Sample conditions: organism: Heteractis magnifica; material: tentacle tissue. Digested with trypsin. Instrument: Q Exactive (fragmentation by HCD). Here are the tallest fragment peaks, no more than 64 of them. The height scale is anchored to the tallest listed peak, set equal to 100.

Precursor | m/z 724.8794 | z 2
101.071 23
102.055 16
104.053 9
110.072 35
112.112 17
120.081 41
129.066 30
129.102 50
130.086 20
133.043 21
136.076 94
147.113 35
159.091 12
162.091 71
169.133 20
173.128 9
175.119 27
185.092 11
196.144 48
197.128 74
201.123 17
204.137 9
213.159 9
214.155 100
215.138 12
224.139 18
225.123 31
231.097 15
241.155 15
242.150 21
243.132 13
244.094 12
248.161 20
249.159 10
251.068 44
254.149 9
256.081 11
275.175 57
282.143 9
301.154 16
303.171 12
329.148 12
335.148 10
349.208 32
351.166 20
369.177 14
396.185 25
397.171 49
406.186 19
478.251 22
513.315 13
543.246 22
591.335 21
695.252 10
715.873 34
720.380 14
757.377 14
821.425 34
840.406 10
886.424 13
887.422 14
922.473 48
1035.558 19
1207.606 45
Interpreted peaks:
147.113: y1
248.161: y2
349.208: y3
478.251: y4
591.335: y5
821.425: y7
922.473: y8
1035.558: y9
1207.606: y11
242.150: b2
129.102: y1-H2O
130.086: y1-NH3
224.139: b2-H2O
225.123: b2-NH3
282.143: b3-NH3
396.185: b4-H2O
397.171: b4-NH3
840.406: b8-H2O
101.071: a1
214.155: a2
715.873: parent-H2O 2+
102.055: immonium E
Proposed peptide: QIGDLTSE[+14.0157]LETTK
Assignment confidence: 0.65
Next best: another sequence or form [0.35]
Neutral mass: 1447.744 Da